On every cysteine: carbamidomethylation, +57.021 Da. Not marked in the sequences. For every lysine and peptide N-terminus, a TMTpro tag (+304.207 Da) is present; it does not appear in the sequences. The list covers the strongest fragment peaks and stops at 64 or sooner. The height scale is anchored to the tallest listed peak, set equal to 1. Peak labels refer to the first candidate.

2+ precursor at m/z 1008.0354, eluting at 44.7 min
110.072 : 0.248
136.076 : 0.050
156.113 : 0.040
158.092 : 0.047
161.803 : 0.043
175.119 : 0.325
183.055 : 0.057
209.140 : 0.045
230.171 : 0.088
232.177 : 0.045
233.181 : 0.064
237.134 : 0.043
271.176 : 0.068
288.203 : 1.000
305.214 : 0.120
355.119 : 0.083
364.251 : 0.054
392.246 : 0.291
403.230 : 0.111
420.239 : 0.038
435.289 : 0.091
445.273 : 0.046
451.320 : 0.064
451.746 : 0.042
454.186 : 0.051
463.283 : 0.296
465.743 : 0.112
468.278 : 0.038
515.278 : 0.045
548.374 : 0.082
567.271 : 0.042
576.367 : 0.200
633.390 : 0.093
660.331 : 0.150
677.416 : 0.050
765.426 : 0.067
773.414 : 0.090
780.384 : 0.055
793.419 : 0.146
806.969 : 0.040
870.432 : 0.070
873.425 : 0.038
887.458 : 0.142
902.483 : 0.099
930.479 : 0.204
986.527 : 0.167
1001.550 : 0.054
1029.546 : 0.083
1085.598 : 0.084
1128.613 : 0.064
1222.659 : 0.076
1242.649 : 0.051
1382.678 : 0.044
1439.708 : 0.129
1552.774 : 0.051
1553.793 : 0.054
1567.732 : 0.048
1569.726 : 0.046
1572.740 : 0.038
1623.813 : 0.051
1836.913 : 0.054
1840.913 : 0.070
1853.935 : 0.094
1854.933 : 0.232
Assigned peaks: y1 at 175.12, y2 at 288.20, y3 at 403.23, y6 at 660.33, y7 at 773.41, y8 at 887.46, y9 at 986.53, y10 at 1085.60, y11 at 1222.66, y12 at 1382.68, y13 at 1439.71, y15 at 1623.81, b1 at 392.25, b2 at 463.28, b3 at 576.37, b4 at 633.39, b5 at 793.42, b6 at 930.48, b7 at 1029.55, b8 at 1128.61, b9 at 1242.65, y1-NH3 at 158.09, y2-NH3 at 271.18, y8-NH3 at 870.43, b2-H2O at 445.27, a1 at 364.25, a2 at 435.29, a3 at 548.37, a5 at 765.43, a6 at 902.48, a7 at 1001.55, internal-HV-CO at 209.14, internal-HV at 237.13, internal-GCH at 355.12, internal-GCHV at 454.19, H immonium at 110.07, intact tag at 305.21
Candidates:
- SAIGCHVVNIGAEDLR	confident
Formula: C79[13C]7H144N24[15N]2O27S; Calculated monoisotopic mass: 2014.0590 Da; Matched intensity: 76%; Cleavages seen: 13 of 15; Protein match: Plastin-3 (PLS3, P13797); Protein's organism: Homo sapiens; Cleavage: one end was not made by the enzyme; Order not fixed by the main ion series: G11-E13

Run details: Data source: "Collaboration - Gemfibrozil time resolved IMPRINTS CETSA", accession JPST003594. This one is from Homo sapiens. Experimental condition: strain: PC3; fraction: 8. Enzymatic digestion was performed using trypsin. Instrument used: Q Exactive. Fragmentation used: HCD.